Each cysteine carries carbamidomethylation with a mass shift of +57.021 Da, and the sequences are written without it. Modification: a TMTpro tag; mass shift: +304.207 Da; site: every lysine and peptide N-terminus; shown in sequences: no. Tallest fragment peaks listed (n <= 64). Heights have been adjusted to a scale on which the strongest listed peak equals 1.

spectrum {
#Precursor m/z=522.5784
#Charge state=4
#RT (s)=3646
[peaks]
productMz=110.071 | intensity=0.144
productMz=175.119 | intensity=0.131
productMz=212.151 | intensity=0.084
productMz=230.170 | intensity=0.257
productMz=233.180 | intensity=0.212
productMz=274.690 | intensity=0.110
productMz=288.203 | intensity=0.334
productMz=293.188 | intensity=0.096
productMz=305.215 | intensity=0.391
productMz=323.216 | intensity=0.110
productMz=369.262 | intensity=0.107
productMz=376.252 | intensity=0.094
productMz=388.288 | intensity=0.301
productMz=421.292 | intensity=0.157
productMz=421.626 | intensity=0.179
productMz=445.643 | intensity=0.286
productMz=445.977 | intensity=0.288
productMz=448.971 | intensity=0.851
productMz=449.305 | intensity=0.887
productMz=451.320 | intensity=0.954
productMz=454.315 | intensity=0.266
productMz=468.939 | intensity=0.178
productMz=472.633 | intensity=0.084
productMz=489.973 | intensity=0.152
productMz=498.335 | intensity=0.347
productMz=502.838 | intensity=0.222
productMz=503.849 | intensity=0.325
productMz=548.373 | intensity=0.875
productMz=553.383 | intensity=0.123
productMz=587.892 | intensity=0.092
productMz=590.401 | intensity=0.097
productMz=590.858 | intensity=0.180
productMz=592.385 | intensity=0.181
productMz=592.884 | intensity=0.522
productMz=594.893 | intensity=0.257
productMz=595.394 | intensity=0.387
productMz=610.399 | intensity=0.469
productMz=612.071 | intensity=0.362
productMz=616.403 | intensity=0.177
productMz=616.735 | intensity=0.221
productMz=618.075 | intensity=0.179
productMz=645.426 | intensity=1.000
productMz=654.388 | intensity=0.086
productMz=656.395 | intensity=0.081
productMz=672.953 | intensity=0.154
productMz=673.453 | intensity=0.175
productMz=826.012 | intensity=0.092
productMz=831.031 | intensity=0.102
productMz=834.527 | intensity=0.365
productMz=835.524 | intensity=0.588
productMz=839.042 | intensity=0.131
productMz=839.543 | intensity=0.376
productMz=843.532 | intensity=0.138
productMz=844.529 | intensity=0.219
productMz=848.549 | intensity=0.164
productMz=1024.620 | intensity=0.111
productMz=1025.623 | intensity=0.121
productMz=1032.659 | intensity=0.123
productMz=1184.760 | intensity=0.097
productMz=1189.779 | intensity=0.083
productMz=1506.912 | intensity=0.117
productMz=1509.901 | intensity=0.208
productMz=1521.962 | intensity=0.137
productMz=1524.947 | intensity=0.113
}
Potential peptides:
#1 KVAVVRT(+79.97)PPK - 99%
PTMs: phosphorylation on T7
Chemical formula: C74[13C]21H167N18[15N]6O24P
Explained intensity: 30%
Backbone bonds with an ion: 8 of 9
Source protein: Microtubule-associated protein tau (MAPT, P10636)
Residues: 542-551
Protein's organism: Homo sapiens
Residues the ladder does not order: V2-A3
Interpreted peaks: {"y2 2+": 274.690, "tag ion": 305.215, "y3 2+": 323.216, "b1 2+": 369.262, "b6 3+": 421.292, "b6 3+ M+1": 421.626, "y1": 451.320, "b3 2+": 454.315, "b4 2+": 503.849, "y2": 548.373, "b5 2+": 553.383, "y3": 645.426, "b7-H3PO4 2+": 672.953, "b7-H3PO4 2+ M+1": 673.453}

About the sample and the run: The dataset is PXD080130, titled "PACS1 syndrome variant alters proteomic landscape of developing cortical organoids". Derived from Homo sapiens. Conditions of this sample: material: cortical organoids. Digestion: trypsin. MS2 spectra: HCD, acquired on Orbitrap Fusion Lumos.